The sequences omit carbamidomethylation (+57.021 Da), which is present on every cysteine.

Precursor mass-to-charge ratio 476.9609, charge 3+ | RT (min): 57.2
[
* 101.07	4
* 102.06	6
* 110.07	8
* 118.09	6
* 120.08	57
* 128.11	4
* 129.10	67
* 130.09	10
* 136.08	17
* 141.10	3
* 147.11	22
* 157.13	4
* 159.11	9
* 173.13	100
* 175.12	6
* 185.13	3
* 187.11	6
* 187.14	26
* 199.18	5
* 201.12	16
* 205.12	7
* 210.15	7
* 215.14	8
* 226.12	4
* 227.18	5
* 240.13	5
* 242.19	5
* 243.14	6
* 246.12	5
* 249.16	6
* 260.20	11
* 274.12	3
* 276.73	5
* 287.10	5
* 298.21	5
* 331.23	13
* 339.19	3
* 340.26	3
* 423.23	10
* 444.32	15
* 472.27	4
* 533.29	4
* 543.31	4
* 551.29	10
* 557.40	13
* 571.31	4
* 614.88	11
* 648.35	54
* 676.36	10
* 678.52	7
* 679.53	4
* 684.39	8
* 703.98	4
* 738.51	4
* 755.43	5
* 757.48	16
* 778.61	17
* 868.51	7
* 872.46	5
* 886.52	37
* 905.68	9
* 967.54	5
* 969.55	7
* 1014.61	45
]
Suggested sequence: SLTLKEAELLALK, very strong
PTMs: none
Molecular formula: C65H117N15O20
Precursor mass error: +0.7 ppm
Bonds covered: 9 of 12
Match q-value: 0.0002
Residues the ladder does not order: S1-L2, T3-L4, A7-E8
Peaks accounted for:
147.11,y1 +K
260.20,y2 +L
331.23,y3 +A
444.32,y4 +L
557.40,y5 +L
757.48,y7 +AE
886.52,y8 +E
1014.61,y9 +K
614.88,y11²⁺ +TL
201.12,b2 +SL
872.46,b8
129.10,y1-H2O
130.09,y1-NH3
242.19,y2-H2O
868.51,y8-H2O
967.54,b9-H2O
173.13,a2
157.13,int LA-CO
185.13,int LA
187.14,int LT-CO
199.18,int LL-CO
215.14,int LT
227.18,int LL
243.14,int EL
298.21,int LLA
472.27,int TLKE
102.06,imm E

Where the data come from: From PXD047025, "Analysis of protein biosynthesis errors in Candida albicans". Sample species: Candida albicans. Sample conditions: strain: T0; genotype: wild type; material: cells; medium: YPD; time: exponential phase (OD 1.0-1.5). Proteolytic enzyme: trypsin. Recorded on Q Exactive.